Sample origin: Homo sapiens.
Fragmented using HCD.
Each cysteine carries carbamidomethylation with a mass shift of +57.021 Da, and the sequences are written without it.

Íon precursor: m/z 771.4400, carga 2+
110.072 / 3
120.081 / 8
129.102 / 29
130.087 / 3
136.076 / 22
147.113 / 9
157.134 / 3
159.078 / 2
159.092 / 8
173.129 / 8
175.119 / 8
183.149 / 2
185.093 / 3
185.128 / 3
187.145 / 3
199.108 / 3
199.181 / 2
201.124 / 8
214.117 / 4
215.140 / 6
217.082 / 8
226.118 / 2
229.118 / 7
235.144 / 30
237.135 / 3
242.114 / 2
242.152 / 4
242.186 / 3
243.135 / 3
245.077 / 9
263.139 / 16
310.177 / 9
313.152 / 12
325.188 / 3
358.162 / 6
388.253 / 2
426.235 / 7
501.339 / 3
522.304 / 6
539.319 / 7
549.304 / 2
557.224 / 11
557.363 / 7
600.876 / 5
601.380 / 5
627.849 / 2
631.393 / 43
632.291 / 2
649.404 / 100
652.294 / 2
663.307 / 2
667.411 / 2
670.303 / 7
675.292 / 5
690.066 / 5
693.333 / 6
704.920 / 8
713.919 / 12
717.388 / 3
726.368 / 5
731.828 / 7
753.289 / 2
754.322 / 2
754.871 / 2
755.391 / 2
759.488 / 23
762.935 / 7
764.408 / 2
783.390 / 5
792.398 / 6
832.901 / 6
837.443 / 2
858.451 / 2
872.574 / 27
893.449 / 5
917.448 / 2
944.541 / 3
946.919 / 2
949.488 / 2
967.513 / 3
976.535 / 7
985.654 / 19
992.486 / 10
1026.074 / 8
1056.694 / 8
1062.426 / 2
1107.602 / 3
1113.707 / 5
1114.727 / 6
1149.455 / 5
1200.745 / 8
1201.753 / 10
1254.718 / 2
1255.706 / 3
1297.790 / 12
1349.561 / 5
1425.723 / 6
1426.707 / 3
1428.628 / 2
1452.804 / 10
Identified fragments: 175.119 is y1 +R, 631.393 is y5, 759.488 is y6 +K, 872.574 is y7 +L, 985.654 is y8 +L, 1056.694 is y9 +A, 1113.707 is y10 +G, 557.363 is y10^2, 1200.745 is y11 +S, 600.876 is y11^2, 1297.790 is y12 +P, 649.404 is y12^2, 713.919 is y13^2 +E, 245.077 is b2 +DE, 557.224 is b6, 670.303 is b7 +L, 783.390 is b8 +L, 704.920 is y13-H2O^2, 652.294 is b7-H2O, 217.082 is a2, 755.391 is a8, 762.935 is parent-NH3^2, 157.134 is int AL-CO, 185.093 is int PS, 185.128 is int AL, 242.114 is int PSG, 242.152 is int GAL, 242.186 is int LK, 313.152 is int PSGA, 426.235 is int PSGAL, 539.319 is int PSGALL, 120.081 is immonium F, 601.380 is y11^2+i, 1201.753 is y11+i
Putative peptide: DEPSGALLKPLVFR
ID confidence: 99%
Competing matches: -
Theoretical neutral mass: 1540.8613 Da; Protein's organism: Homo sapiens; Measured neutral mass: 1540.865 Da